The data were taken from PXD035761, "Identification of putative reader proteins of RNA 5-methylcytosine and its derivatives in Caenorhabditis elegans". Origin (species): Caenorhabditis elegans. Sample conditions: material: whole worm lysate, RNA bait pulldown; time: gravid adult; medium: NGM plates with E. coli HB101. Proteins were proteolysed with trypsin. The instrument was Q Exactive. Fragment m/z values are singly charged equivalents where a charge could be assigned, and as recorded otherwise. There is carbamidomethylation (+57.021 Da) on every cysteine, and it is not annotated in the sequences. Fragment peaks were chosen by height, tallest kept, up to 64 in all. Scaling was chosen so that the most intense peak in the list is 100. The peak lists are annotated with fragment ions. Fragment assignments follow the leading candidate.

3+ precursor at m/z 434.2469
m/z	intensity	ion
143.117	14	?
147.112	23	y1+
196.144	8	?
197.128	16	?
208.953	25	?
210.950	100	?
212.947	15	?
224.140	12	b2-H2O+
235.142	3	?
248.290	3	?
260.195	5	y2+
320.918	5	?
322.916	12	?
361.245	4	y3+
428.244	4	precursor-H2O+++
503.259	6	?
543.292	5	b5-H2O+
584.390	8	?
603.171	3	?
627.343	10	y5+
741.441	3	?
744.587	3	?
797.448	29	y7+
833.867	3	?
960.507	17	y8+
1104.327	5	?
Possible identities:
1) QLVYGLEHTLK	near certain
Mods: none | Elemental formula: C60H97N15O17 | Precursor error: +0.1 ppm | Matched intensity: 32% | Protein's organism: Caenorhabditis elegans | Order not shown by the fragments: Q1-V3, G5-L6, E7-H8